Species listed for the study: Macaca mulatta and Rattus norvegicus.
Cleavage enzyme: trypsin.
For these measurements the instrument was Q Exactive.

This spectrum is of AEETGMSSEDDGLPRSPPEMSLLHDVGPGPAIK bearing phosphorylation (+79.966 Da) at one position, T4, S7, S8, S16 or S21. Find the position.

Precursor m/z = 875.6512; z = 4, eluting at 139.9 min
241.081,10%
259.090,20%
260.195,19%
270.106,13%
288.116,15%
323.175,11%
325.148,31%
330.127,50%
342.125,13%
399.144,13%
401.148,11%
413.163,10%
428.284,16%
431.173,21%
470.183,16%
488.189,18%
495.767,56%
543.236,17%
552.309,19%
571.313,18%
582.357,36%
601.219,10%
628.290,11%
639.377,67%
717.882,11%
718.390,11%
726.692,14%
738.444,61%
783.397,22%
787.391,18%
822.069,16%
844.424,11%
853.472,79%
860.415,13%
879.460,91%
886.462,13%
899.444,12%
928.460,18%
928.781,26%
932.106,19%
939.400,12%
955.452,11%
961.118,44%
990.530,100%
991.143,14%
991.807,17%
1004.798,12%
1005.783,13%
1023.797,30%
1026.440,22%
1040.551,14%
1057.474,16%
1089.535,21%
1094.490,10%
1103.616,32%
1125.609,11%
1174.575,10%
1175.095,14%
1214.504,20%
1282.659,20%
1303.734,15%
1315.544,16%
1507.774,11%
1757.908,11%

What is seen for y14++ at 717.882, y17++ at 879.460 and y13 at 1303.734 fits S16 and does not fit S21. Fits S16, not S8: y20+++ at 726.692, y22+++ at 783.397 and y20++ at 1089.535. y22+++ at 783.397, y26+++ at 932.106 and y20++ at 1089.535 can be explained by S16 but not by S7. The modified residue is S16: AEETGMSSEDDGLPRS[Phospho]PPEMSLLHDVGPGPAIK.

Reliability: 0.99
Peak identities:
241.081,internal-EE-H2O
259.090,internal-EE
260.195,y2
270.106,internal-ETG-H2O
288.116,internal-ETG
330.127,b3
413.163,b4-H2O
428.284,y4
431.173,b4
470.183,b5-H2O
488.189,b5
495.767,y10++
552.309,y11++
582.357,y6
601.219,b6-H2O
639.377,y7
717.882,y14++
718.390,y14++ iso1
726.692,y20+++
738.444,y8
783.397,y22+++
853.472,y9
879.460,y17++
932.106,y26+++
961.118,y27+++
990.530,y10
1004.798,y28+++
1023.797,y29+++
1040.551,y20-H3PO4++
1057.474,y30+++
1089.535,y20++
1103.616,y11
1125.609,y22-H3PO4++
1174.575,y22++
1303.734,y13
1315.544,b24-NH3++
1757.908,y17